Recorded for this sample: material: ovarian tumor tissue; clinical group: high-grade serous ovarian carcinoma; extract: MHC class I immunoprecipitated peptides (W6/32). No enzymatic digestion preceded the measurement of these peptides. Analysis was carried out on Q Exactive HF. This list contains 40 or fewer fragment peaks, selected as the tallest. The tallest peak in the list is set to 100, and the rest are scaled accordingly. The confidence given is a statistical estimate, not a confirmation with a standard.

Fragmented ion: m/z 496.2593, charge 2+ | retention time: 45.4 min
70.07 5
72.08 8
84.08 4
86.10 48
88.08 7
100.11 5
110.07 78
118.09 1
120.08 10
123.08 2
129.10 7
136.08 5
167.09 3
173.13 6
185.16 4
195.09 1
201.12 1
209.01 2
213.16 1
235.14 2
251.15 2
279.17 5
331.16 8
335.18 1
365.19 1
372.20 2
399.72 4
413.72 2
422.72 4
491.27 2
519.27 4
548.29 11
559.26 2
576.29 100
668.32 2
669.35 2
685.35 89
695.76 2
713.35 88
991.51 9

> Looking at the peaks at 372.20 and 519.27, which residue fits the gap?
For a gap of 147.07, the match is phenylalanine (F), with residue mass 147.07.

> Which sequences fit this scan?
* RSGAFGHLF (95%)

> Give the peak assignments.
* 279.17 = y(2) +LF
* 372.20 = b(4)
* 519.27 = b(5) +F
* 576.29 = b(6) +G
* 713.35 = b(7) +H
* 413.72 = b(8)²⁺ +L
* 559.26 = b(6)-NH3
* 491.27 = a(5)
* 548.29 = a(6)
* 685.35 = a(7)
* 991.51 = prec
* 167.09 = internal-GH-CO
* 195.09 = internal-GH
* 251.15 = internal-HL
* 86.10 = imm. L/I
* 110.07 = imm. H
* 120.08 = imm. F

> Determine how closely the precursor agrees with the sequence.
By calculation the m/z is 496.2591, which means an error of +0.5 ppm.

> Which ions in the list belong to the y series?
y2.